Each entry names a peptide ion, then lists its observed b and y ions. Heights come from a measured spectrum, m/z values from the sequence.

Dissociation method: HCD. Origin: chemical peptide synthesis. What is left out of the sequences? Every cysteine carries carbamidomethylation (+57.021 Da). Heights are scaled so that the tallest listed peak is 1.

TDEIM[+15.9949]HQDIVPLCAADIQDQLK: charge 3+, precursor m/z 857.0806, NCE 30
1470.762[0.13] [y13]  1371.694[1.00] [y12]  1198.541[0.75] [b10]  1161.557[0.33] [y10]
1099.472[0.50] [b9]  1001.526[0.32] [y9]  986.388[0.61] [b8]  930.489[0.29] [y8]
859.452[0.25] [y7]  744.425[0.12] [y6]  743.303[0.17] [b6]  735.885[0.21] [y13²⁺]
686.350[0.75] [y12²⁺]  631.341[0.15] [y5]  503.282[0.10] [y4]  493.698[0.47] [b8²⁺]
260.197[0.11] [y2]

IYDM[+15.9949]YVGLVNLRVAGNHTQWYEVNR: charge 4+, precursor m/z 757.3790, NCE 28
1244.646[0.14] [y21²⁺]  1163.114[0.25] [y20²⁺]  1113.580[0.69] [y19²⁺]  1095.522[0.14] [y8]
1085.069[0.06] [y18²⁺]  1028.527[0.18] [y17²⁺]  994.474[0.31] [y7]  978.993[0.19] [y16²⁺]
971.808[0.17] [y24³⁺]  951.466[0.11] [b24³⁺]  921.972[0.03] [y15²⁺]  917.454[0.68] [y23³⁺]
913.451[0.07] [b23³⁺]  897.964[0.04] [b16²⁺]  880.429[0.06] [b22³⁺]  879.111[0.23] [y22³⁺]
866.416[0.39] [y6]  865.430[0.05] [y14²⁺]  837.414[0.04] [b21³⁺]  830.100[0.65] [y21³⁺]
812.432[0.05] [b14²⁺]  787.379[0.04] [y13²⁺]  775.745[0.75] [y20³⁺]  742.722[1.00] [y19³⁺]
723.715[0.05] [y18³⁺]  702.326[0.03] [y11²⁺]  686.021[0.11] [y17³⁺]  680.336[0.29] [y5]
652.998[0.04] [y16³⁺]  616.794[0.05] [y9²⁺]  548.265[0.03] [y8²⁺]  539.217[0.12] [b4]
517.273[0.08] [y4]  392.182[0.41] [b3]  388.230[0.09] [y3]  289.162[0.03] [y2]
277.155[0.38] [b2]  175.119[0.08] [y1]

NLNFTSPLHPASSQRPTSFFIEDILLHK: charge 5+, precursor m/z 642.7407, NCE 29
1093.584[0.32] [y19²⁺]  980.578[0.13] [y8]  907.817[0.64] [y24³⁺]  874.134[0.55] [y23³⁺]
867.493[0.60] [y7]  858.478[0.11] [y14²⁺]  845.124[0.36] [y22³⁺]  780.427[0.13] [y13²⁺]
775.078[0.21] [y20³⁺]  738.451[0.32] [y6]  729.392[0.52] [y19³⁺]  681.377[0.30] [y11²⁺]
673.362[0.07] [y17³⁺]  640.325[0.06] [b12²⁺]  623.424[0.22] [y5]  564.327[0.06] [y9²⁺]
510.340[0.28] [y4]  490.792[0.13] [y8²⁺]  489.246[0.15] [b4]  434.250[0.12] [y7²⁺]
397.256[0.22] [y3]  369.729[0.10] [y6²⁺]  342.177[0.19] [b3]  312.216[0.09] [y5²⁺]
284.172[0.28] [y2]  228.134[1.00] [b2]  147.113[0.22] [y1]

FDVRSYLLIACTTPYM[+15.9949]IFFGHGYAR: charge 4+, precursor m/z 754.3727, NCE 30
1474.694[0.12] [y12]  1377.641[0.03] [y11]  1214.578[0.05] [y10]  1178.657[0.15] [b10]
1107.620[0.20] [b9]  1067.542[0.13] [y9]  1010.974[0.05] [y17²⁺]  994.536[0.90] [b8]
956.472[0.07] [y24³⁺]  954.458[0.39] [y8]  954.432[0.39] [y16²⁺]  918.913[0.18] [y15²⁺]
881.452[0.38] [b7]  838.898[0.17] [y14²⁺]  807.390[0.24] [y7]  788.374[0.34] [y13²⁺]
768.367[0.06] [b6]  737.850[1.00] [y12²⁺]  689.324[0.08] [y11²⁺]  660.321[0.23] [y6]
612.945[0.04] [y15³⁺]  607.792[0.07] [y10²⁺]  603.300[0.09] [y5]  589.832[0.07] [b10²⁺]
554.313[0.12] [b9²⁺]  534.275[0.03] [y9²⁺]  525.919[0.04] [y13³⁺]  497.771[0.16] [b8²⁺]
492.236[0.12] [y12³⁺]  466.241[0.14] [y4]  441.229[0.08] [b7²⁺]  409.219[0.03] [y3]
263.103[0.03] [b2]  246.156[0.04] [y2]  175.119[0.07] [y1]

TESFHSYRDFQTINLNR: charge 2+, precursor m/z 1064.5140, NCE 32
1953.909[0.13] [b16]  1726.782[0.12] [b14]  1612.739[0.09] [b13]  1499.655[0.08] [b12]
1439.739[0.04] [y11]  1398.607[0.12] [b11]  1270.549[0.06] [b10]  1123.480[0.63] [b9]
1120.575[0.37] [y9]  1013.990[0.06] [y16²⁺]  1008.453[0.20] [b8]  1005.548[0.97] [y8]
977.458[0.06] [b16²⁺]  949.469[1.00] [y15²⁺]  920.437[0.17] [b15²⁺]  905.953[0.07] [y14²⁺]
863.895[0.27] [b14²⁺]  858.479[0.14] [y7]  852.352[0.05] [b7]  832.419[0.20] [y13²⁺]
806.873[0.06] [b13²⁺]  763.889[0.12] [y12²⁺]  750.331[0.23] [b12²⁺]  730.421[0.14] [y6]
720.373[0.04] [y11²⁺]  699.807[0.15] [b11²⁺]  689.289[0.22] [b6]  629.373[0.14] [y5]
602.257[0.22] [b5]  516.289[0.25] [y4]  402.246[0.12] [y3]  318.130[0.16] [b3]
289.162[0.14] [y2]  231.098[0.13] [b2]  175.119[0.68] [y1]

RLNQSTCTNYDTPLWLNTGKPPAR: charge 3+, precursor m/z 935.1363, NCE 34
1664.770[0.12] [b14]  1565.844[0.04] [y14]  1454.633[0.26] [b12]  1450.817[0.04] [y13]
1353.585[0.53] [b11]  1349.769[0.42] [y12]  1252.716[0.14] [y11]  1238.558[0.11] [b10]
1210.587[0.06] [y21²⁺]  1139.632[0.43] [y10]  1075.495[0.34] [b9]  961.452[0.15] [b8]
953.553[0.66] [y9]  925.928[0.06] [b15²⁺]  860.404[0.18] [b7]  840.469[0.77] [y8]
776.346[0.03] [b13²⁺]  727.820[0.11] [b12²⁺]  726.426[0.34] [y7]  700.374[0.25] [b6]
677.296[0.03] [b11²⁺]  675.388[0.12] [y12²⁺]  625.378[0.32] [y6]  619.783[0.15] [b10²⁺]
599.326[0.11] [b5]  570.320[0.10] [y10²⁺]  568.357[0.09] [y5]  538.251[0.03] [b9²⁺]
512.294[0.12] [b4]  477.280[0.04] [y9²⁺]  440.262[1.00] [y4]  420.738[0.05] [y8²⁺]
384.235[0.05] [b3]  363.716[0.05] [y7²⁺]  343.209[0.08] [y3]  300.167[0.07] [b5²⁺]
270.192[0.03] [b2]  175.119[0.13] [y1]

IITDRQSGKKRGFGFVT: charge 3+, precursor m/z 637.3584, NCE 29
911.510[0.05] [y8]  898.992[0.12] [y16²⁺]  896.005[0.44] [b16²⁺]  846.471[1.00] [b15²⁺]
842.450[0.47] [y15²⁺]  791.926[0.04] [y14²⁺]  783.415[0.30] [y7]  772.936[0.11] [b14²⁺]
734.413[0.11] [y13²⁺]  670.891[0.03] [b12²⁺]  642.381[0.03] [b11²⁺]  592.333[0.04] [y11²⁺]
500.283[0.07] [b9²⁺]  456.259[0.02] [y8²⁺]  436.235[0.02] [b8²⁺]  227.175[0.13] [b2]
219.134[0.13] [y2]  120.066[0.54] [y1]

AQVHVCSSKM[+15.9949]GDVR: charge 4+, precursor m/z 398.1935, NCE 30
895.430[0.04] [y8]  808.398[0.01] [y7]  646.298[0.06] [y11²⁺]  593.271[0.14] [y5]
577.768[0.13] [y10²⁺]  528.234[0.16] [y9²⁺]  464.224[0.05] [y12³⁺]  448.219[0.05] [y8²⁺]
446.236[0.19] [y4]  436.230[0.04] [b4]  431.201[0.14] [y11³⁺]  391.684[0.01] [b7²⁺]
389.214[0.02] [y3]  361.187[0.02] [y6²⁺]  348.168[0.16] [b6²⁺]  297.139[0.02] [y5²⁺]
274.187[1.00] [y2]  200.103[0.08] [b2]  175.119[0.11] [y1]

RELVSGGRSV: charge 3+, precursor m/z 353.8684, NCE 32
661.363[0.02] [y7]  562.294[0.94] [y6]  498.303[0.24] [b4]  475.262[0.68] [y5]
418.241[0.21] [y4]  399.235[1.00] [b3]  361.219[0.01] [y3]  286.151[0.67] [b2]
281.651[0.01] [y6²⁺]  205.118[0.05] [y2]  118.086[0.04] [y1]

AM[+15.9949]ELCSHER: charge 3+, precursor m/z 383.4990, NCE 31
930.410[0.03] [y7]  801.367[0.24] [y6]  688.283[1.00] [y5]  528.253[0.83] [y4]
441.220[0.35] [y3]  401.187[0.22] [y6²⁺]  344.645[0.42] [y5²⁺]  304.162[0.47] [y2]
264.630[0.10] [y4²⁺]  221.114[0.18] [y3²⁺]  219.080[0.10] [b2]  175.119[0.53] [y1]

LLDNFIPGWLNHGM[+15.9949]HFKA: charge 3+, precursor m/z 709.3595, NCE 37
1410.674[0.41] [y12]  1313.621[0.09] [y11]  1070.520[0.18] [y9]  957.436[0.27] [y8]
843.393[0.22] [y7]  762.382[0.26] [y13²⁺]  706.334[1.00] [y6]  705.840[0.92] [y12²⁺]
657.314[0.16] [y11²⁺]  649.313[0.09] [y5]  628.803[0.09] [y10²⁺]  603.314[0.18] [b5]
502.277[0.20] [y4]  456.245[0.11] [b4]  365.218[0.27] [y3]  342.202[0.23] [b3]
227.175[0.64] [b2]  218.150[0.66] [y2]  183.113[0.23] [y3²⁺]

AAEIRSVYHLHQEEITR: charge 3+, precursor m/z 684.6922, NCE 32
1162.596[0.04] [y9]  1140.616[0.50] [b10]  1027.532[0.53] [b9]  912.453[0.95] [y7]
890.473[0.72] [b8]  888.955[0.09] [b15²⁺]  832.413[0.22] [b14²⁺]  775.394[0.86] [y6]
767.892[0.14] [b13²⁺]  756.384[0.11] [y12²⁺]  727.410[0.11] [b7]  703.370[0.21] [b12²⁺]
663.333[0.09] [y10²⁺]  647.336[0.40] [y5]  639.341[0.22] [b11²⁺]  581.802[0.13] [y9²⁺]
570.812[0.17] [b10²⁺]  541.309[0.03] [b5]  518.293[0.16] [y4]  514.270[0.75] [b9²⁺]
513.272[0.43] [y8²⁺]  456.730[1.00] [y7²⁺]  389.251[0.13] [y3]  276.167[0.03] [y2]
272.124[0.03] [b3]  175.119[0.23] [y1]  143.081[0.04] [b2]